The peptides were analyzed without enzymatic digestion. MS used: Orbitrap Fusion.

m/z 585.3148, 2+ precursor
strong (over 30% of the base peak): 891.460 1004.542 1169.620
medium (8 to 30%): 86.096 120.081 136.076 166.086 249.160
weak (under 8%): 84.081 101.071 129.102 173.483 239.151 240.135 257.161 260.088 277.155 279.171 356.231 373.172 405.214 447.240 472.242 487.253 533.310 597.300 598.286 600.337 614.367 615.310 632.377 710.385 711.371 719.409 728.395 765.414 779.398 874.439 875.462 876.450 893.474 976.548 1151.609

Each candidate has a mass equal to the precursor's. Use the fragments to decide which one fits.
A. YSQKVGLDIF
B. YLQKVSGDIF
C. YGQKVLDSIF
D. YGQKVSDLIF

Answer: B
Matched fragment ions of the b and y series: 4 for A, 12 for B, 4 for C and 4 for D.

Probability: 0.99
Labelled peaks: {"immonium K-NH3": 84.081, "immonium L/I": 86.096, "immonium Q": 101.071, "immonium F": 120.081, "immonium Y": 136.076, "y1": 166.086, "a2": 249.160, "internal QK": 257.161, "internal SGD": 260.088, "b2": 277.155, "y2": 279.171, "internal QKV": 356.231, "internal SGDI": 373.172, "b3": 405.214, "y8++": 447.240, "b4": 533.310, "b5-H2O": 614.367, "b5": 632.377, "b6": 719.409, "y7": 765.414, "b8-NH3": 874.439, "y8-H2O": 875.462, "y8-NH3": 876.450, "b8": 891.460, "y8": 893.474, "a9": 976.548, "b9": 1004.542, "precursor": 1169.620}